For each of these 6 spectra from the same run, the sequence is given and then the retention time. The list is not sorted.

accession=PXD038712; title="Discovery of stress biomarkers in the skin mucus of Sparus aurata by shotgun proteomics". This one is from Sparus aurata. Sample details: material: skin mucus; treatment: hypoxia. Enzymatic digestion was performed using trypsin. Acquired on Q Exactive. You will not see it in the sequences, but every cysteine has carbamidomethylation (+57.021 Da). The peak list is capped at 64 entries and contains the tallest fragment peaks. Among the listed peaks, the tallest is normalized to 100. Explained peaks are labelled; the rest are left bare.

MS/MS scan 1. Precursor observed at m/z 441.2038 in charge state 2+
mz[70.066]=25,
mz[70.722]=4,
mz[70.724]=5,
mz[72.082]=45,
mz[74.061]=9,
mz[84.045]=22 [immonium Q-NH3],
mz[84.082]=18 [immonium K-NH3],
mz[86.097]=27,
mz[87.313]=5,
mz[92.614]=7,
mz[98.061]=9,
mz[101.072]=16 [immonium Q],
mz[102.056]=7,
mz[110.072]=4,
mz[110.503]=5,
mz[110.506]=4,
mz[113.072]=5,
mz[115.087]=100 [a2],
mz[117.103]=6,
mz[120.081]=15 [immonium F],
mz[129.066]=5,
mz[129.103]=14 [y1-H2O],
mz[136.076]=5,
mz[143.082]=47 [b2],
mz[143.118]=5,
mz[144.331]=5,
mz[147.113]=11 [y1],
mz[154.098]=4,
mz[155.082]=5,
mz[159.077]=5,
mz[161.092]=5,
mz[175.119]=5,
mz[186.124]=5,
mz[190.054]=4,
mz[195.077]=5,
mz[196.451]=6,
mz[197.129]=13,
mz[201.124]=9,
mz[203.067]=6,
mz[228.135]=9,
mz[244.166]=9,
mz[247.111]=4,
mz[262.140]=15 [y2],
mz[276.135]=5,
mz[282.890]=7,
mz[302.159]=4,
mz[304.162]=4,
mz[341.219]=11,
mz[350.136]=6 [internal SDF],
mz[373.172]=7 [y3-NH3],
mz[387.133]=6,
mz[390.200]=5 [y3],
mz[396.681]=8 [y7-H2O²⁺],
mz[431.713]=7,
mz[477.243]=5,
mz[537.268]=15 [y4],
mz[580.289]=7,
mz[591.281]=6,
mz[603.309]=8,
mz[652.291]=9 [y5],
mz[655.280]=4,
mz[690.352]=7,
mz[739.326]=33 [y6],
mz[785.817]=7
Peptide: AASDFQDK (99%)
RT: 19.5 min

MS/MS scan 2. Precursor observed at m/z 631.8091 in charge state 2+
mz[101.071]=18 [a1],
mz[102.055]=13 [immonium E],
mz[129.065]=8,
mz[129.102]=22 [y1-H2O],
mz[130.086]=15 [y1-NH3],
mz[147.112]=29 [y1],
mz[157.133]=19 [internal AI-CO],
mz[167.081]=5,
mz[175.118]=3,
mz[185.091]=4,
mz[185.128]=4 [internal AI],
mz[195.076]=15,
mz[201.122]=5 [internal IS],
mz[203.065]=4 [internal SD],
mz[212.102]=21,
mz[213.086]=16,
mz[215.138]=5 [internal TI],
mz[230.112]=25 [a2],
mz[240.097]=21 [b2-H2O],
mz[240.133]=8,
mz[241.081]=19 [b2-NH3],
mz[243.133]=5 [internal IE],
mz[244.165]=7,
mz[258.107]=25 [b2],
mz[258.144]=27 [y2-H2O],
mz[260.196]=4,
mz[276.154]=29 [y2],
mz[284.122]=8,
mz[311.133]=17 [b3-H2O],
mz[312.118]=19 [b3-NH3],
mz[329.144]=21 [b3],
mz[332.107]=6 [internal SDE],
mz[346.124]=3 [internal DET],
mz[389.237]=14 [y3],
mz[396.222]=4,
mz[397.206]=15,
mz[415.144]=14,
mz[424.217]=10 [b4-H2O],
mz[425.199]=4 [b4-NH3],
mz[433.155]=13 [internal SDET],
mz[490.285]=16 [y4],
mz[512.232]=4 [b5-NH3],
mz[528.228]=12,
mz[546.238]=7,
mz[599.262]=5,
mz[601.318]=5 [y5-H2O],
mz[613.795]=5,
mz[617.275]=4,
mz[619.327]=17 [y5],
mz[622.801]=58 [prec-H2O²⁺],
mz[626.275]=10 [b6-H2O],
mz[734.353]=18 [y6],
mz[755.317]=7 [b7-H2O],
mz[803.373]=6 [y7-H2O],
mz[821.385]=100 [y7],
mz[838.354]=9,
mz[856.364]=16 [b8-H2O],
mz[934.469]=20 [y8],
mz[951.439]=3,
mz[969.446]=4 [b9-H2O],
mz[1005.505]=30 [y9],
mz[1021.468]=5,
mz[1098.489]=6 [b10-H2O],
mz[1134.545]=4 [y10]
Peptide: QEAISDETIEK (99%)
RT: 33.3 min

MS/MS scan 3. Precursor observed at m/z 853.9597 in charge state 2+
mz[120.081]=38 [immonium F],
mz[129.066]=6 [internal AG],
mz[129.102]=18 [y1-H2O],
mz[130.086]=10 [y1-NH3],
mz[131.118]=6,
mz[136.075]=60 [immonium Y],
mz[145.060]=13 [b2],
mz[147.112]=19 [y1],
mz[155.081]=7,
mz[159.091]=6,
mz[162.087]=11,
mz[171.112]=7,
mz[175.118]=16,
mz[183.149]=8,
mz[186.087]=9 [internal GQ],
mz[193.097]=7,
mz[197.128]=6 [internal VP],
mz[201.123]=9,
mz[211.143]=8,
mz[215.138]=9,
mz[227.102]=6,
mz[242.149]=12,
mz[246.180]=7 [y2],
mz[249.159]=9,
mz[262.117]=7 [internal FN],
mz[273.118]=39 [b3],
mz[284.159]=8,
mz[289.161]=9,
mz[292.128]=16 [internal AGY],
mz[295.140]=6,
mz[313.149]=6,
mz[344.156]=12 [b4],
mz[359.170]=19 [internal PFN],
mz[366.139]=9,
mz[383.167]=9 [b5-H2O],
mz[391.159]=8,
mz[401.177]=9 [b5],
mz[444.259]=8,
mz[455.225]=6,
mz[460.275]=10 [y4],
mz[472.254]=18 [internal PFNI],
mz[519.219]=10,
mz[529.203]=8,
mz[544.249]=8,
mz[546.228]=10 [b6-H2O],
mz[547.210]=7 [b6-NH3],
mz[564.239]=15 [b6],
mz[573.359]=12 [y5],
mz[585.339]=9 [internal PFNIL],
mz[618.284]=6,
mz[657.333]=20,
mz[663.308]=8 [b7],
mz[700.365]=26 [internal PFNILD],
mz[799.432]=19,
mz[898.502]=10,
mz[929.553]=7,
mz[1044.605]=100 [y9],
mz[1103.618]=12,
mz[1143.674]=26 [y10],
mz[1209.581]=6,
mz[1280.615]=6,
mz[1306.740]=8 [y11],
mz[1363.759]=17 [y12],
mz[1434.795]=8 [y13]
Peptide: SGQAGYVPFNILDVVK (99%)
RT: 143.6 min

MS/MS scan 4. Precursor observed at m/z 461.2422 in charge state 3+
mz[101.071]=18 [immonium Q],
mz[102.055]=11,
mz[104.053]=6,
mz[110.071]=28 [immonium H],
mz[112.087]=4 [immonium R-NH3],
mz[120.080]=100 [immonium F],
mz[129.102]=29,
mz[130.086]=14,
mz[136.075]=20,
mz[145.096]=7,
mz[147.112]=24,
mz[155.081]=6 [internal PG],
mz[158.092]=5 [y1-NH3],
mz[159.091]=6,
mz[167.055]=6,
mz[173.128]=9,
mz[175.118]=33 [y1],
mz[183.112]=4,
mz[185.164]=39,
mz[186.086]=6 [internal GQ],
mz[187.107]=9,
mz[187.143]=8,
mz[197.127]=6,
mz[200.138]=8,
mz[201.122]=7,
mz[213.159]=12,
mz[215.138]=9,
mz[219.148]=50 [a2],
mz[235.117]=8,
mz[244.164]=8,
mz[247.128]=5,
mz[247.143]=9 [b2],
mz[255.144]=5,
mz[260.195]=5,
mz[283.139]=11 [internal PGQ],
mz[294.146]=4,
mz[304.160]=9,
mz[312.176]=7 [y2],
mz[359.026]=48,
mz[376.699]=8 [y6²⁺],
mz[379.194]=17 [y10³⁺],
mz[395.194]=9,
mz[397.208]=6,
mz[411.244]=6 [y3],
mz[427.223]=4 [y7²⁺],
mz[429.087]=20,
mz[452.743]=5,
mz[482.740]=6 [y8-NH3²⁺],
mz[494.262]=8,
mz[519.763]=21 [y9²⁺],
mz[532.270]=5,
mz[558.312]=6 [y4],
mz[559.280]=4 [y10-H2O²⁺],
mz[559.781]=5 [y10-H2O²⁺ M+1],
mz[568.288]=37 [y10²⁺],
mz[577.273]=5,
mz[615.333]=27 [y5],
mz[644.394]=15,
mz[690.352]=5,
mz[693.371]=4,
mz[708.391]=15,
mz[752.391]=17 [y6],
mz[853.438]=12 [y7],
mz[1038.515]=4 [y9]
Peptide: VFPGQTHGFVHR (99%)
RT: 57.9 min

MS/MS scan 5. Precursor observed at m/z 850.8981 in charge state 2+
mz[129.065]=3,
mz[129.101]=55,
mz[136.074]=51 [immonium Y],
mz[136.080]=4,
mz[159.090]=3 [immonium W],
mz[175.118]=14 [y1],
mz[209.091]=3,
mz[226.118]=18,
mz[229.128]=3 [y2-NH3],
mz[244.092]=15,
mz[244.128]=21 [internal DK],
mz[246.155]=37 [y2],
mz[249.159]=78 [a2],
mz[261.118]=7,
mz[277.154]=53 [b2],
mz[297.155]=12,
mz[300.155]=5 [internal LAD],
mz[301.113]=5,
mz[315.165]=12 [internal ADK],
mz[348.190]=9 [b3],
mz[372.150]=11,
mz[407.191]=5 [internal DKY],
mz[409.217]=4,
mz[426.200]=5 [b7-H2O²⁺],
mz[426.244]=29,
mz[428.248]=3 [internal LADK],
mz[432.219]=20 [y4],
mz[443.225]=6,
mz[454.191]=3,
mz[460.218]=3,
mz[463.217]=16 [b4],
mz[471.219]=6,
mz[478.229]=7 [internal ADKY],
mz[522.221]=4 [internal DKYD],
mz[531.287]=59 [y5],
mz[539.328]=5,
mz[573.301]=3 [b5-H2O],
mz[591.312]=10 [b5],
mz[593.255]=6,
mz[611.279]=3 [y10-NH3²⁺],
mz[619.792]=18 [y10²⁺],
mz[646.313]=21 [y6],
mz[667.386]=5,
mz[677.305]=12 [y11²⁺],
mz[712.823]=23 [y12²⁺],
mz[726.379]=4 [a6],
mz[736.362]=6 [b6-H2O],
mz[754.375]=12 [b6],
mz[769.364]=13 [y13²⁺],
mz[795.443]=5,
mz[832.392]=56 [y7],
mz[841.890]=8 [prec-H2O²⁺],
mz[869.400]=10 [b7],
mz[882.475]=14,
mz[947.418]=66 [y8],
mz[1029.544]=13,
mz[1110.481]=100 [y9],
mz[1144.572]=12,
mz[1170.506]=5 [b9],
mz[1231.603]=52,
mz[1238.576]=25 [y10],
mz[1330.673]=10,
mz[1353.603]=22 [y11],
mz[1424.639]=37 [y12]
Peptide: YLADKYDWDVGEAR (99%)
RT: 80.4 min

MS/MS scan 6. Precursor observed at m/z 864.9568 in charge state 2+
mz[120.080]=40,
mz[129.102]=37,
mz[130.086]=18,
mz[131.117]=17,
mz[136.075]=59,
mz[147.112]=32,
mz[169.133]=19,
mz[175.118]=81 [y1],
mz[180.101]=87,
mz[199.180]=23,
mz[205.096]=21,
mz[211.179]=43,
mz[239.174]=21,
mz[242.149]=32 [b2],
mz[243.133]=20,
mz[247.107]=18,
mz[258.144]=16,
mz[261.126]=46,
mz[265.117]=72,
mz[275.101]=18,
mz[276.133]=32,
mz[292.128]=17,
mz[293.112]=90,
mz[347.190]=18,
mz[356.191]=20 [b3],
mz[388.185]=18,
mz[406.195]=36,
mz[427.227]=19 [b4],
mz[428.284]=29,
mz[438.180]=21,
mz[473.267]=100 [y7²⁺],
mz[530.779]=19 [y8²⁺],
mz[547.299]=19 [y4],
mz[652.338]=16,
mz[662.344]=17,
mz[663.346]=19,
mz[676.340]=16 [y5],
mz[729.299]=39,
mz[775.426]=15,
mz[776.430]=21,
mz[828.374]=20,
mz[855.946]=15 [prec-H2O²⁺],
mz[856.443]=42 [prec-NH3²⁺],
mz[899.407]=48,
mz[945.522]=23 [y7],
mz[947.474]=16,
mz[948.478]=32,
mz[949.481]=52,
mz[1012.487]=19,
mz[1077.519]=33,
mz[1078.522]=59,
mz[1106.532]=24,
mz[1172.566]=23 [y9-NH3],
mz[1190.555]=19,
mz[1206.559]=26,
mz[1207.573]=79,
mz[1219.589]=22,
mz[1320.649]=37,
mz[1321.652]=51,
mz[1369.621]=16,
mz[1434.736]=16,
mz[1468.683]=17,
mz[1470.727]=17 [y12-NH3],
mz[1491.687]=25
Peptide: LQNALEDLREIQMR (99%)
RT: 103.5 min